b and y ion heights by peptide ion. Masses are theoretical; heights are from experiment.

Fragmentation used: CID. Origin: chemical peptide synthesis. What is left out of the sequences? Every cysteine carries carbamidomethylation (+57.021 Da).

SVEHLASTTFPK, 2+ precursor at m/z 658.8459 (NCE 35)
751.3985; 100 y7
566.2933; 85 b5
501.2744; 63 y9 2+
864.4825; 59 y8
680.3614; 32 y6
637.3304; 27 b6
453.2092; 24 b4
244.1656; 23 y2
1001.5414; 20 y9
1073.5262; 19 b10
1130.5841; 14 y10
391.2340; 10 y3
593.3293; 8 y5
492.2816; 7 y4
724.3624; 6 b7
926.4578; 5 b9
362.6848; 4 b7 2+
615.3299; 4 y11 2+
585.7931; 2 b11 2+
825.4101; 2 b8
316.1503; 1 b3

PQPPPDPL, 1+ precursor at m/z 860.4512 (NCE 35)
635.3399; 100 y6
632.3038; 10 b6
538.2871; 5 y5
441.2344; 1 y4

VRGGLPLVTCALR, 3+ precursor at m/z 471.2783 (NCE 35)
465.2655; 100 y8 2+
396.7581; 81 b8 2+
620.3185; 53 y5
447.2820; 34 b9 2+
310.6629; 28 y5 2+
347.2239; 19 b7 2+
519.2708; 19 y4
693.4406; 19 b7
360.1971; 15 y6 2+
562.8159; 15 b11 2+
290.6819; 14 b6 2+
719.3868; 12 y6
792.5090; 12 b8
359.2401; 10 y3
619.3579; 9 b12 2+
527.2973; 8 b10 2+
288.2030; 7 y2
175.1190; 5 y1
483.3038; 4 b5
260.1390; 3 y4 2+
656.8795; 3 y12 2+

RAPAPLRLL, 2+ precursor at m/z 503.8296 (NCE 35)
779.5138; 100 y7
438.2823; 42 b8 2+
381.7403; 33 b7 2+
228.1455; 20 b2
850.5509; 17 y8
390.2605; 16 y7 2+
396.2354; 16 b4
425.7791; 12 y8 2+
606.3722; 9 b6
611.4239; 7 y5
245.1860; 5 y2
247.1477; 3 b5 2+
306.2156; 3 y5 2+
762.4733; 3 b7
875.5574; 3 b8
325.1983; 2 b3
401.2871; 2 y3
493.2881; 2 b5
682.4610; 2 y6

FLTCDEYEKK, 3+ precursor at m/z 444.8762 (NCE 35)
536.7344; 100 y8 2+
593.2764; 15 y9 2+
261.1598; 8 b2
348.6818; 3 y5 2+
275.2078; 2 y2
284.1605; 2 y4 2+
486.2106; 2 y7 2+